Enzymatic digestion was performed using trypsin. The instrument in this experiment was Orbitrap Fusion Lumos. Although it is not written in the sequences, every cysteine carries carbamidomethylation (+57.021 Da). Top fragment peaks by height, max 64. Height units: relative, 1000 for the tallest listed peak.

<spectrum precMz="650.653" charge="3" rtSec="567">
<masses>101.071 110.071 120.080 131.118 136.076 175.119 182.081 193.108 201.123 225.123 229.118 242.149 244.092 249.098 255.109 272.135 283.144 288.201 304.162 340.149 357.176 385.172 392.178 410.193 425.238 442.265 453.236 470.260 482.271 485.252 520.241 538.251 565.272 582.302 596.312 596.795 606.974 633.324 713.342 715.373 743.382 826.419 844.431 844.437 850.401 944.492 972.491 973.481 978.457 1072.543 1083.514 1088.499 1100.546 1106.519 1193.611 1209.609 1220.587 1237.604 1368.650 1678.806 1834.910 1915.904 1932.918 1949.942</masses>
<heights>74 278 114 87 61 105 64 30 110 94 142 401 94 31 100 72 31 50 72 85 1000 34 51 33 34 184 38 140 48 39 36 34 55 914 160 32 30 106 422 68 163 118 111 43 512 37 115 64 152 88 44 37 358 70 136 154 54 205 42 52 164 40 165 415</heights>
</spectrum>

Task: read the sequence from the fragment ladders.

The precursor ion at m/z 650.653 carries charge 3+, so its neutral mass is 1948.937 Da.

y ladder from the C-terminus, baseline water + proton = 19.018:
y1 175.119: +156.101 = R
y3 485.252: +310.133 = a gap (could be F + Y, in either order)
y4 582.302: +97.050 = P
y5 713.342: +131.040 = M
y6 850.401: +137.059 = H
y7 978.457: +128.056 = Q
y8 1106.519: +128.062 = Q
y 1678.806: +572.287 = a gap that this step does not resolve
y 1834.910: +156.104 = R
MH+ exceeds the last y ion by 115.03, corresponding to D

b series, read from the N-terminus, starting from a proton (1.007):
b2 272.135: +271.128 = a gap (could be D + R, in either order)
b4 482.271: +210.136 = a gap (could be L/I + P, in either order)
b5 596.312: +114.041 = N
b6 743.382: +147.070 = F
b7 844.431: +101.049 = T
b8 972.491: +128.060 = Q
b9 1100.546: +128.055 = Q
b10 1237.604: +137.058 = H
b11 1368.650: +131.046 = M

Sequence with mass gaps: DR[210.136 Da]NFTQQHMP[310.133 Da]R.

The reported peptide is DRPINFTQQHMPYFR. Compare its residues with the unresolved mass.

The gap of 210.136 is PI, calculated 210.137.
The gap of 310.133 is YF, calculated 310.132.
Its calculated mass is 1948.937 Da, and the precursor gives 1948.937.

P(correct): 99%
Identified fragments: imm. Q = 101.071, imm. H = 110.071, imm. F = 120.080, imm. Y = 136.076, y(1) = 175.119, b(2)-NH3 = 255.109, b(2) = 272.135, y(4)-NH3 2+ = 283.144, y(5) 2+ = 357.176, b(4) = 482.271, y(3) = 485.252, y(4)-NH3 = 565.272, y(4) = 582.302, b(5) = 596.312, y(5) = 713.342, b(6) = 743.382, b(7)-H2O = 826.419, b(7) = 844.431, y(6) = 850.401, a(8) = 944.492, b(8) = 972.491, y(7) = 978.457, b(9)-NH3 = 1083.514, b(9) = 1100.546, y(8) = 1106.519, a(10) = 1209.609, b(10)-NH3 = 1220.587, b(10) = 1237.604, b(11) = 1368.650, y(13) = 1678.806, y(14) = 1834.910, parent = 1949.942